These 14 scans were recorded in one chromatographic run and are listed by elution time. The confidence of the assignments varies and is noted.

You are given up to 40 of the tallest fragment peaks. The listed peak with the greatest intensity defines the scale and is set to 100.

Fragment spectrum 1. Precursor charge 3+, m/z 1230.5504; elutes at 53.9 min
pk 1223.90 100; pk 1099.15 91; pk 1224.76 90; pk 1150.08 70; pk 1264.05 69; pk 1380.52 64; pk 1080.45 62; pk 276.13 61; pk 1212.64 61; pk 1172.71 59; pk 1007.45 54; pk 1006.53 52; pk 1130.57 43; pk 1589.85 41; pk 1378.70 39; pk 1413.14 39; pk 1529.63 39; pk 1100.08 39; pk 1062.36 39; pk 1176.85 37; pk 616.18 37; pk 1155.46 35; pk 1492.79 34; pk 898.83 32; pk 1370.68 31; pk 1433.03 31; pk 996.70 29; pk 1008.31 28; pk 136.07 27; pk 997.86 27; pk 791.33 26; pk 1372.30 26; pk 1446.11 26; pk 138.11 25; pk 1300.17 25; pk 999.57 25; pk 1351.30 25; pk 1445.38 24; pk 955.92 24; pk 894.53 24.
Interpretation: YSNFSSNSFQSSRPSPGPSGSPSYASSFSSPQDTR picked at isotope +2
Match confidence: good
Next best: nothing close
From protein: FH1/FH2 domain-containing protein 3 (Fhod3, Q76LL6)
Explained peaks: 136.07 -> immonium Y, 276.13 -> y2, 616.18 -> y5, 955.92 -> b18-NH3++ or b18-H2O++, 1006.53 -> y20++, 1080.45 -> b21++, 1176.85 -> y23++, 1223.90 -> parent-H2O+++, 1264.05 -> y25++, 1529.63 -> y14, 1589.85 -> b14

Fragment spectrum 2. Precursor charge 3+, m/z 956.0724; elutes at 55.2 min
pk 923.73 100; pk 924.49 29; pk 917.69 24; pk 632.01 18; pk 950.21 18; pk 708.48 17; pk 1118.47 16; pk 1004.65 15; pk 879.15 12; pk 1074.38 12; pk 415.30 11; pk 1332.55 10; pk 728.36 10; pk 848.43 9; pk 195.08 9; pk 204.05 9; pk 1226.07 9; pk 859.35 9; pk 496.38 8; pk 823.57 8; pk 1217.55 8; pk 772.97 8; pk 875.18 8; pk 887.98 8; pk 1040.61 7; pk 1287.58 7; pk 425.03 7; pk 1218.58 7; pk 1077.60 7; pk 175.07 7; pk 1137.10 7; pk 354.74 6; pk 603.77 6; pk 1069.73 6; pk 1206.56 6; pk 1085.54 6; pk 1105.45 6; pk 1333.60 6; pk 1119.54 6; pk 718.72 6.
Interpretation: HGYQLEMGSDVDTETEGAAS[Phospho]PDHALR
Match confidence: firm
Next best: nothing close
From protein: Teneurin-1 (Tenm1, Q9WTS4)
Explained peaks: 175.07 -> y1, 195.08 -> b2, 354.74 -> y6++, 496.38 -> y4, 603.77 -> y12-H3PO4++, 708.48 -> y6 or b13-H2O++, 718.72 -> y14-H3PO4++, 728.36 -> b6, 772.97 -> b14-H2O++, 823.57 -> b15-H2O++, 848.43 -> y8-H3PO4, 859.35 -> b7, 875.18 -> y16++, 887.98 -> b16-H2O++, 923.73 -> parent-H3PO4+++, 950.21 -> parent-H2O+++, 1004.65 -> y19++, 1074.38 -> y10, 1085.54 -> y21-H3PO4++, 1105.45 -> y11-H3PO4, 1118.47 -> b10, 1137.10 -> b22-H3PO4++, 1206.56 -> y12-H3PO4, 1217.55 -> b11, 1218.58 -> b11 13C, 1332.55 -> b12, 1333.60 -> b12 13C

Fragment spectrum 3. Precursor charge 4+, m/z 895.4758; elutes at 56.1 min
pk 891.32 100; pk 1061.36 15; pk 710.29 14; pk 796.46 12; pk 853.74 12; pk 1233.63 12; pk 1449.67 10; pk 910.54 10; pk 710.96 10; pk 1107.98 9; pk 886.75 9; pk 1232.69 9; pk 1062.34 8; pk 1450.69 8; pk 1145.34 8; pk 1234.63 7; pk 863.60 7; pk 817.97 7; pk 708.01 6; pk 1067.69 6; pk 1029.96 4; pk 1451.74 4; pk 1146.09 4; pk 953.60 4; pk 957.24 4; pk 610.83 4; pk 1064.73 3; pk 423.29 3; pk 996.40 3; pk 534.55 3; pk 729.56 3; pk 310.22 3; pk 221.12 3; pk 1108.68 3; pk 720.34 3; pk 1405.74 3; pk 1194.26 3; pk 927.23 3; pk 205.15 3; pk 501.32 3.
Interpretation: QESFTKEPTSGPPAPGKLPHISSHPLLQDLAAAR picked at isotope +1
Match confidence: good
Next best: nothing close
From protein: Centrosomal protein of 170 kDa protein B (Cep170b, Q80U49)
Explained peaks: 501.32 -> y5, 534.55 -> y10++, 708.01 -> y20+++, 729.56 -> b14++, 796.46 -> y23+++, 863.60 -> y16++, 910.54 -> y27+++, 927.23 -> b18++, 1061.36 -> y20++, 1067.69 -> y10, 1107.98 -> y32+++, 1145.34 -> y22++

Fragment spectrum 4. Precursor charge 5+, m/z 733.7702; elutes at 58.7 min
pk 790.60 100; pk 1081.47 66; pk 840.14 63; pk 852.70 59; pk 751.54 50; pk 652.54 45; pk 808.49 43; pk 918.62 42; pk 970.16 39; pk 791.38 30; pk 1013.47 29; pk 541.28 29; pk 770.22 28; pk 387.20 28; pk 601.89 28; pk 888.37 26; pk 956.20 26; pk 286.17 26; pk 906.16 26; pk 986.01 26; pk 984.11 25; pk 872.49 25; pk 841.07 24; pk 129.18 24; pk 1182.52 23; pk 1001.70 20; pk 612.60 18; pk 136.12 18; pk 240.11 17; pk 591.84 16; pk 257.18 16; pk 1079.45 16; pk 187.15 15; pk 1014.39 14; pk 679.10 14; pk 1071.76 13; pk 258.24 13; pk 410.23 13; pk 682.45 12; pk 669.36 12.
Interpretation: QQIGAQEGGPFRAPSVETMVLYTGEKPSEKDQGK picked at isotope +2
Match confidence: good
Next best: nothing close
From protein: Large ribosomal subunit protein bL32m (Mrpl32, Q9DCI9)
Explained peaks: 129.18 -> y1-H2O or b2++, 136.12 -> immonium Y, 187.15 -> y2-NH3, 240.11 -> b2-NH3, 257.18 -> b2, 410.23 -> b4-NH3, 601.89 -> y11++, 652.54 -> y12++, 790.60 -> y14++, 840.14 -> y15++, 888.37 -> y8, 918.62 -> b18-H2O++, 956.20 -> y17++, 970.16 -> y27+++, 984.11 -> b19-H2O++, 1013.47 -> y28+++

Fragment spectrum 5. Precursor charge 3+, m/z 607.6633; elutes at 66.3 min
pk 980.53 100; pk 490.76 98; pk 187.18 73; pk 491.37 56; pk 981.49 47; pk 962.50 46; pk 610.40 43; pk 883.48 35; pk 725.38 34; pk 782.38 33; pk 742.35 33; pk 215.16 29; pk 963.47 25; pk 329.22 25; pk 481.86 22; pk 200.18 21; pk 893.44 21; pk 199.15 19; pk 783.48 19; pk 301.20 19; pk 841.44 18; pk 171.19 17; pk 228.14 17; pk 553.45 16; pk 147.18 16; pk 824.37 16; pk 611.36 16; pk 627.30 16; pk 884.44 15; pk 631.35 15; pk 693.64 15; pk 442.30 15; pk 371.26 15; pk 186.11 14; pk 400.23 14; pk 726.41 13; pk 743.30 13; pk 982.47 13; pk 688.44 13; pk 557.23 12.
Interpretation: TLNIN[Deamidated]GQVPTGDGPPLVK
Match confidence: good
Next best: nothing close
From protein: Protein 4.1 (Epb41, P48193)
Explained peaks: 147.18 -> y1, 187.18 -> a2, 215.16 -> b2, 228.14 -> y2-H2O, 301.20 -> a3, 329.22 -> b3, 442.30 -> b4, 481.86 -> y10-H2O++, 490.76 -> y10++, 553.45 -> y5, 557.23 -> b5, 610.40 -> y6, 611.36 -> y6 13C, 725.38 -> y7, 726.41 -> y7 13C, 742.35 -> b7, 743.30 -> b7 13C, 782.38 -> y8, 783.48 -> y8 13C, 824.37 -> b8-NH3, 841.44 -> b8, 883.48 -> y9, 884.44 -> y9 13C, 980.53 -> y10, 981.49 -> y10 13C

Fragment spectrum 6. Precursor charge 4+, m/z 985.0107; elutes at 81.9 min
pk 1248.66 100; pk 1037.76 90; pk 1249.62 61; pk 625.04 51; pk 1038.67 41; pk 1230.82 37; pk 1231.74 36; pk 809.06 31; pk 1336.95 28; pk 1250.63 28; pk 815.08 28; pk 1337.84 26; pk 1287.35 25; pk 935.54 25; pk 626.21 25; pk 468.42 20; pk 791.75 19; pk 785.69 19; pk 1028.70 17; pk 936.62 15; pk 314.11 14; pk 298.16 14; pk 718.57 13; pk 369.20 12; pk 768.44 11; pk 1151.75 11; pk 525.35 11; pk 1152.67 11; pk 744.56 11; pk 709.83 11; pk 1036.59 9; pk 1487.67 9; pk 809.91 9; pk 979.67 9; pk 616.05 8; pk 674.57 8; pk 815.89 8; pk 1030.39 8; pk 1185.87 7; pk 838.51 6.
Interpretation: IPQEPRPSPEGDPSPPPPPTPM[Oxidation]SALVPDTPPDTPPALK picked at isotope +1
Match confidence: fair
Next best: nothing close
Explained peaks: 314.11 -> y6++ or y3-NH3, 468.42 -> b4 or y9++, 525.35 -> y5, 625.04 -> y12++, 674.57 -> y13++, 744.56 -> b14++, 838.51 -> y8, 935.54 -> y9, 936.62 -> y9 13C, 1028.70 -> b20-H2O++, 1036.59 -> y10, 1037.76 -> b20++, 1151.75 -> y11, 1248.66 -> y12, 1249.62 -> y12 13C, 1487.67 -> b14

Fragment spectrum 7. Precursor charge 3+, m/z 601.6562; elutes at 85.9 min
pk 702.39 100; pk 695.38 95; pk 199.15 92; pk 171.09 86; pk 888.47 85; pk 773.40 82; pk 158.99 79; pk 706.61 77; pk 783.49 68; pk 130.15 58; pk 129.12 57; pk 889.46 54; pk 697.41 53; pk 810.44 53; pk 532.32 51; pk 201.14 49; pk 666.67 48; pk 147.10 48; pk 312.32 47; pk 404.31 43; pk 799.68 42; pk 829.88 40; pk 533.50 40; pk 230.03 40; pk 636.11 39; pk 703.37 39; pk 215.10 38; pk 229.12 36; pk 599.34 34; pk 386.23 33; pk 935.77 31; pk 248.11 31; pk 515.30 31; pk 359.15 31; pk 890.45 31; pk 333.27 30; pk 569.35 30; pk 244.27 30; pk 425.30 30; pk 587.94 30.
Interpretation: VVLLTQEMDAGIQAWK picked at isotope +1
Match confidence: firm
Next best: nothing close
From protein: Large ribosomal subunit protein mL52 (Mrpl52, Q9D0Y8)
Explained peaks: 129.12 -> y1-H2O, 147.10 -> y1, 158.99 -> immonium W, 171.09 -> a2, 199.15 -> b2, 312.32 -> b3, 333.27 -> y2, 386.23 -> y3-H2O, 404.31 -> y3, 425.30 -> b4, 515.30 -> b9++, 532.32 -> y4, 636.11 -> b12++, 702.39 -> y6, 703.37 -> y6 13C, 773.40 -> y7, 783.49 -> b7, 888.47 -> y8, 889.46 -> y8 13C

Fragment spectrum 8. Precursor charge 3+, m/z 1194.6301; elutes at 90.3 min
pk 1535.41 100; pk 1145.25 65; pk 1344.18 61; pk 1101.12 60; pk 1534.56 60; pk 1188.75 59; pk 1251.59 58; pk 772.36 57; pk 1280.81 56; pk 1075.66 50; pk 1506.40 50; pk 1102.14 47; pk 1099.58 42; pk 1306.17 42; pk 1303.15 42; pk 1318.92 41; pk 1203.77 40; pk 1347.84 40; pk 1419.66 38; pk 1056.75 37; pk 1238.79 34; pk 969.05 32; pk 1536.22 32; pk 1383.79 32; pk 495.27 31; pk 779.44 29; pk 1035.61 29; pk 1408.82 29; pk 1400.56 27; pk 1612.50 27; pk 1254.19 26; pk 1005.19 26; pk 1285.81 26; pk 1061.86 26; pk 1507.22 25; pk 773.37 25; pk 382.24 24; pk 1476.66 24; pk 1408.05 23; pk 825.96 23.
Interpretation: LTAAGVGPVQGEVLSPASDKGGLQ[Deamidated]SFLLDPAQTEAR picked at isotope +1
Match confidence: tentative
Next best: LTAAGVGPVQGEVLSPASDKGGLQSFLLDPAQTEAR picked at isotope +2 - speculative
The extra dalton could be deamidation or an isotope peak.
From protein: Erythrocyte membrane protein band 4.1 like 1 (Epb41l1, E9PV14)
Explained peaks for the first candidate: 495.27 -> b6-H2O, 772.36 -> y7, 773.37 -> y7 13C, 1056.75 -> y31+++, 1075.66 -> y32+++, 1099.58 -> y33+++, 1145.25 -> y22++, 1251.59 -> y24++, 1344.18 -> y26++, 1347.84 -> y12 or b28++, 1408.05 -> y27++, 1476.66 -> y13 or b16, 1506.40 -> y29++, 1534.56 -> y30++

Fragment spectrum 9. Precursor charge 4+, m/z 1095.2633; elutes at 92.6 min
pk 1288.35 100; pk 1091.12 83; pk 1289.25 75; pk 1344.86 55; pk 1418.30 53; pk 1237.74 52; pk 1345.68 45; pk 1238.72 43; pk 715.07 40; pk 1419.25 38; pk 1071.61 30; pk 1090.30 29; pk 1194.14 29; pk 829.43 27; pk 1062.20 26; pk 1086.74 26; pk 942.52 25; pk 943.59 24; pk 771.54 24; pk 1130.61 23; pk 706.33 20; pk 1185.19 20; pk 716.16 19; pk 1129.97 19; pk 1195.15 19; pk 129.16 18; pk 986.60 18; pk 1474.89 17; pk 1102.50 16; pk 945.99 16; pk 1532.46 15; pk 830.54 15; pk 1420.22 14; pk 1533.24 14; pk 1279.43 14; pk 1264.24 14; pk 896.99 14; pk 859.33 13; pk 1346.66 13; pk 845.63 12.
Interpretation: KLSEEEILENQDLFLTSEATDYGRQLHDDYFYHDEL picked at isotope +2
Match confidence: good
Next best: nothing close
From protein: Reticulocalbin-2 (Rcn2, Q8BP92)
Explained peaks: 715.07 -> b12++, 771.54 -> b13++, 829.43 -> b7, 830.54 -> b7 13C, 859.33 -> y21+++, 896.99 -> y22+++, 942.52 -> b8, 945.99 -> y23+++, 1071.61 -> b9, 1086.74 -> b19-H2O++ or b28-H2O+++, 1090.30 -> parent-H2O++++, 1102.50 -> y27+++, 1129.97 -> y18++, 1185.19 -> y19-H2O++ or b30+++, 1194.14 -> y19++, 1237.74 -> y20++, 1264.24 -> y31+++, 1288.35 -> y21++, 1344.86 -> y22++, 1418.30 -> y23++, 1474.89 -> y24++, 1532.46 -> y25++

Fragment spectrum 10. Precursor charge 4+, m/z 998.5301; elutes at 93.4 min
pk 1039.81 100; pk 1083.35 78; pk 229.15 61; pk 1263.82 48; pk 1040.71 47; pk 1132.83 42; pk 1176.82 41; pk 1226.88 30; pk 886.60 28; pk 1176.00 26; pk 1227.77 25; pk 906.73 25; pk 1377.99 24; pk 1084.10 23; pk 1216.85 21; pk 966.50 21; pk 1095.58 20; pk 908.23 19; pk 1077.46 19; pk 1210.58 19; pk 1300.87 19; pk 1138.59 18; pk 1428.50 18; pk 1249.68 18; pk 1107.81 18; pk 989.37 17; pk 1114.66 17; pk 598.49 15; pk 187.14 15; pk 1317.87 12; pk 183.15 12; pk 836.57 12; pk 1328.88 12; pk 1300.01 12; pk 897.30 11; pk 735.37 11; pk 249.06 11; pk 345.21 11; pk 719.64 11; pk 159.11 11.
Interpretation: VSASPPPVTASTPAQFTSVSPAVPEFLKTPLTADQPPTR picked at isotope +1
Match confidence: good
Next best: nothing close
From protein: Myocardin-related transcription factor B (Mrtfb, P59759)
Explained peaks: 159.11 -> a2, 187.14 -> b2, 345.21 -> b4, 598.49 -> y5, 719.64 -> y13++, 735.37 -> b8, 836.57 -> b9, 1039.81 -> y19++, 1077.46 -> b12-H2O or y10-H2O, 1083.35 -> y20++, 1095.58 -> y10 or b12, 1132.83 -> y21++, 1176.00 -> y22++, 1226.88 -> y23++, 1263.82 -> b14, 1300.01 -> y24++

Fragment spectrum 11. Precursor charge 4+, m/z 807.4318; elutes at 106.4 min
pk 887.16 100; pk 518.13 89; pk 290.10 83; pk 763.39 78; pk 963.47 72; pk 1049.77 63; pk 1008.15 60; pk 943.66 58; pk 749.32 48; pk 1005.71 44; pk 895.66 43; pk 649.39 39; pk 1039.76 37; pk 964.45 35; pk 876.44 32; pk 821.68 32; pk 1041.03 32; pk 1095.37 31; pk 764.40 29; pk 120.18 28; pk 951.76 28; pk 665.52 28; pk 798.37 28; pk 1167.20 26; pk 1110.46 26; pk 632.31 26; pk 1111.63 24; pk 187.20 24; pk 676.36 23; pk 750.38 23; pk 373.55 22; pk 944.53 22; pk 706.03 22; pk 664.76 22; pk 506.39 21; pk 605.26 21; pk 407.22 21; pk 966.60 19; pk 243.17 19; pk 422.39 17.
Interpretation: QGHVNLPPLEFKPALMLETFSISAVVMEK picked at isotope +1
Match confidence: firm
Next best: nothing close
From protein: Bridge-like lipid transfer protein family member 1 (Bltp1, A2AAE1)
Explained peaks: 120.18 -> immonium F, 407.22 -> y3, 422.39 -> b8++, 506.39 -> y4, 605.26 -> y5, 632.31 -> b6-NH3, 649.39 -> b6, 665.52 -> y18+++, 676.36 -> y6, 706.03 -> b19+++, 763.39 -> y7, 764.40 -> y7 13C, 821.68 -> b15++, 876.44 -> y8, 887.16 -> b16++, 943.66 -> b17++, 963.47 -> y9, 964.45 -> y9 13C, 1008.15 -> b18++, 1049.77 -> b19-H2O++, 1110.46 -> y10

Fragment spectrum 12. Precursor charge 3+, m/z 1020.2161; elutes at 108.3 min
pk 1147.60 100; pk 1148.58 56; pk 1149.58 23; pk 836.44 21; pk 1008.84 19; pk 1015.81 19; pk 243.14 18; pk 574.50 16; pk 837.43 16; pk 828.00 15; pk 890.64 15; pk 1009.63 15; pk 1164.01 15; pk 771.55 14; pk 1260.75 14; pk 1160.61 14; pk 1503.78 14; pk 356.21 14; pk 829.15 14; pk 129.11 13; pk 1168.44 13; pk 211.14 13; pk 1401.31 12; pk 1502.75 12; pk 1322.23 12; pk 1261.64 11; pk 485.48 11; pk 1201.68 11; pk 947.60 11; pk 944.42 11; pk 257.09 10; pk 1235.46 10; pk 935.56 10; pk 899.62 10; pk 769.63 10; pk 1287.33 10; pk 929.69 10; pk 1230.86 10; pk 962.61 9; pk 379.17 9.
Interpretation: QQPPSTTTFVLNQINQLPTLGSTIVMTK picked at isotope +1
Match confidence: good
Next best: nothing close
Explained peaks: 129.11 -> y1-H2O or b2++, 257.09 -> b2, 379.17 -> y3, 574.50 -> y11++, 769.63 -> b14-H2O++, 836.44 -> y8, 890.64 -> b16-H2O++, 899.62 -> b16++, 929.69 -> y17++, 1147.60 -> y11, 1148.58 -> y11 13C, 1260.75 -> y12, 1261.64 -> y12 13C, 1401.31 -> y26++, 1502.75 -> y14, 1503.78 -> y14 13C

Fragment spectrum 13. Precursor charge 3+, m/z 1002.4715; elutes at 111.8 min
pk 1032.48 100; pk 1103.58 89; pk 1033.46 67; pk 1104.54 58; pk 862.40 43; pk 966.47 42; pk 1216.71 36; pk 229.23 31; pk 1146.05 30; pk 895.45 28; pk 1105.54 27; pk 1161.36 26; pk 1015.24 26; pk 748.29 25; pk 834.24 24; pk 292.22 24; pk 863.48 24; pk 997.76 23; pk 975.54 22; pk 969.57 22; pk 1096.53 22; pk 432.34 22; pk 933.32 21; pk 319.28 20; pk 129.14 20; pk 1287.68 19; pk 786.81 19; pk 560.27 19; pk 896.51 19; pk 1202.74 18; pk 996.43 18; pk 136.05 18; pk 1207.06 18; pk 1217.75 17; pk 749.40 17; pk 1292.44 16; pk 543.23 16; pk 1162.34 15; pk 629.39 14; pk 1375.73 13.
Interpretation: GYAFCEYVDINVTDQAIAGLNGMQLGDK
Match confidence: firm
Next best: nothing close
From protein: Splicing factor U2AF 65 kDa subunit (U2af2, P26369)
Explained peaks: 129.14 -> y1-H2O, 136.05 -> immonium Y, 292.22 -> b3, 319.28 -> y3, 432.34 -> y4, 543.23 -> y5-NH3, 560.27 -> y5, 748.29 -> y7, 786.81 -> b14-H2O++, 834.24 -> b7, 862.40 -> y8, 863.48 -> y8 13C, 895.45 -> b16++, 933.32 -> b8, 975.54 -> y9, 996.43 -> parent-H2O+++, 1032.48 -> y10, 1033.46 -> y10 13C, 1103.58 -> y11, 1104.54 -> y11 13C, 1161.36 -> b10, 1162.34 -> b10 13C, 1216.71 -> y12, 1217.75 -> y12 13C, 1287.68 -> y13

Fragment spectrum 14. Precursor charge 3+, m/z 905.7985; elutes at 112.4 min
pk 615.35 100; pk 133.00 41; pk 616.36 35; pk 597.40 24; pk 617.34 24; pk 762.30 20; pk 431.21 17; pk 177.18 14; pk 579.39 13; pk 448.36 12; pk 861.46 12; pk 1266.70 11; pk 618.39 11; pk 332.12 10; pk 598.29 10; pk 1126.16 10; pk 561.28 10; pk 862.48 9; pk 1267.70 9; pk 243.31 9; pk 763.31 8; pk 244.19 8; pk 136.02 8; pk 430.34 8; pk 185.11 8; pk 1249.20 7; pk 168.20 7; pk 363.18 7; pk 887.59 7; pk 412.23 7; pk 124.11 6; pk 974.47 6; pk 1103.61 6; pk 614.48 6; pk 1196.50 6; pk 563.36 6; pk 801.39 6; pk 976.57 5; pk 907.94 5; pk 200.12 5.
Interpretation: ALFVISMSDNGAQIYELVAQTVSEK picked at isotope +2
Match confidence: good
Next best: nothing close
From protein: Rho guanine nucleotide exchange factor 12 (Arhgef12, Q8R4H2)
Explained peaks: 136.02 -> immonium Y, 185.11 -> b2, 332.12 -> b3, 363.18 -> y3, 431.21 -> b4, 563.36 -> y5, 762.30 -> y7 or b7, 861.46 -> y8, 974.47 -> y9, 1103.61 -> y10, 1266.70 -> y11, 1267.70 -> y11 13C

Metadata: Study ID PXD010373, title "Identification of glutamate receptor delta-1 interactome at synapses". The sample analysed here came from Mus musculus. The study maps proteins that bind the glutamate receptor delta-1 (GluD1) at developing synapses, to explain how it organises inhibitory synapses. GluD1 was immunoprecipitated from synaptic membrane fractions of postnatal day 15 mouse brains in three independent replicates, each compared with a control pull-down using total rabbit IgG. Sample conditions: strain: Swiss; material: brain synaptic membrane fraction; time: postnatal day 15; extract: immunoprecipitation, on-bead tryptic digest. Digest: trypsin. MS2 spectra: HCD, acquired on Orbitrap Fusion Lumos. MS2 resolution: low (0.5 m/z tolerance).